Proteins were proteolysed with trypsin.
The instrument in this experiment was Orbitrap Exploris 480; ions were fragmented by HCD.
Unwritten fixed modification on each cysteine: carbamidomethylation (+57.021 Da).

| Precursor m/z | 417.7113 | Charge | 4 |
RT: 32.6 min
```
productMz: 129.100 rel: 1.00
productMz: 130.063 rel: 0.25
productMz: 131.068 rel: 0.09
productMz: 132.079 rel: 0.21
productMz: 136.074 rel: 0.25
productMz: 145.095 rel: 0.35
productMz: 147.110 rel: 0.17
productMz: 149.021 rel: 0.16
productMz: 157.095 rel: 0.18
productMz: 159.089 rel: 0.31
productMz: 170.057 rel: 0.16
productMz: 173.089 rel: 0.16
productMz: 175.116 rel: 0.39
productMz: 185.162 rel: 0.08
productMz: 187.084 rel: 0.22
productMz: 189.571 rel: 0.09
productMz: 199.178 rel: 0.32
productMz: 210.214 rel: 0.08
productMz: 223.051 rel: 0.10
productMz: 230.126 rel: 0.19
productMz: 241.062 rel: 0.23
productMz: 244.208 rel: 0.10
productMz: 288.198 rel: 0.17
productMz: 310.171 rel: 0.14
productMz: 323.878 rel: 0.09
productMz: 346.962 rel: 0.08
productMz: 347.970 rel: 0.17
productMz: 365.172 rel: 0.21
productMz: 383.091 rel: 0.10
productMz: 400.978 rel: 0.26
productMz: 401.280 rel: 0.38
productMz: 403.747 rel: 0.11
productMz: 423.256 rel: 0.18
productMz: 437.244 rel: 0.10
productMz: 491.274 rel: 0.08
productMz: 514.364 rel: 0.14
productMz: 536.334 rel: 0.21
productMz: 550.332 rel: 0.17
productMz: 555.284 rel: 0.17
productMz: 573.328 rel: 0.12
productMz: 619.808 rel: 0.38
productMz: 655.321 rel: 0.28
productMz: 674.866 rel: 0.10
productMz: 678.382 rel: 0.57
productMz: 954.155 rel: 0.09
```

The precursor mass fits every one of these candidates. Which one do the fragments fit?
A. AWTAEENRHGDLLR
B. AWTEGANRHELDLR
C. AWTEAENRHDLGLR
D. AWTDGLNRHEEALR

Final answer: A, AWTAEENRHGDLLR. b and y ion matches: 7 for A, 3 for B, 5 for C and 3 for D.

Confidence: 99%
Peak annotations: {"175.12": "y1", "401.28": "y3", "619.81": "y10^2", "159.09": "Imm-W", "655.32": "y11^2", "230.13": "a2", "288.20": "y2", "555.28": "y9^2", "573.33": "y5"}